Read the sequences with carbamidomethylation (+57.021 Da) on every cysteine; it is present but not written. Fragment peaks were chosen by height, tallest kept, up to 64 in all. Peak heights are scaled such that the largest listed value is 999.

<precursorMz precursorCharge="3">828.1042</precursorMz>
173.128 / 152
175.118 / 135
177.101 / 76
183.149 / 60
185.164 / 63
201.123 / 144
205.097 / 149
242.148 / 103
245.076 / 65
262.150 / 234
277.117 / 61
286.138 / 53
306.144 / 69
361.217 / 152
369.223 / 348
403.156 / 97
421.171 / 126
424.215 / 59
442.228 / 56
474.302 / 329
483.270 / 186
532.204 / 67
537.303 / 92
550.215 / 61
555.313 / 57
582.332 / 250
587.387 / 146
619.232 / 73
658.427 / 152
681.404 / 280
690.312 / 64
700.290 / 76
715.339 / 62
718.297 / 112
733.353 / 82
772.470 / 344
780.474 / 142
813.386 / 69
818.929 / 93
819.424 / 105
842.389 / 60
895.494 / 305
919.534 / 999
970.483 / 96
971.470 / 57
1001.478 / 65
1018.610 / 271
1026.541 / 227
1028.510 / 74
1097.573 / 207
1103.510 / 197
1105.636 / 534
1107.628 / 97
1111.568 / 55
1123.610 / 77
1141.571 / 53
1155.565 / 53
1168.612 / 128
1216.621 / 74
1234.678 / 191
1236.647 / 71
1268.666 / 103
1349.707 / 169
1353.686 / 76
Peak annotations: y1 at 175.12, y3 at 369.22, y4 at 483.27, y5 at 582.33, y6 at 681.40, y7 at 780.47, y8 at 895.49, y9 at 1026.54, y10 at 1097.57, y11 at 1168.61, y13 at 1353.69, y22++ at 1141.57, b2 at 201.12, b7 at 733.35, b5-H2O at 442.23, b6-H2O at 555.31, b7-H2O at 715.34, b11-H2O at 1111.57, a2 at 173.13
Interpretation: SISATLCPTVVGQAAMDVVVNPPR - 90%
Modifications: only the fixed ones
Calculated monoisotopic mass: 2481.2720 Da
Precursor error: +7.6 ppm
Share of listed intensity explained: 32%
Bonds covered: 13 of 23
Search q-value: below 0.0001
Looks chimeric with: FGTDESVFNAILVSR (2+), giving b2 at 205.10, y2 at 262.15, b3 at 306.14, y3 at 361.22, b4 at 421.17, y4 at 474.30, b5 at 550.22, y5 at 587.39, y6 at 658.43, y7 at 772.47, y8 at 919.53, y10 at 1105.64, y11 at 1234.68, y12 at 1349.71

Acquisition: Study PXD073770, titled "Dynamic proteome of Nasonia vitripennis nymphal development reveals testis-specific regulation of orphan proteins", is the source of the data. Source species: Nasonia vitripennis. Protein cleavage by trypsin. The measurements were made on Q Exactive HF.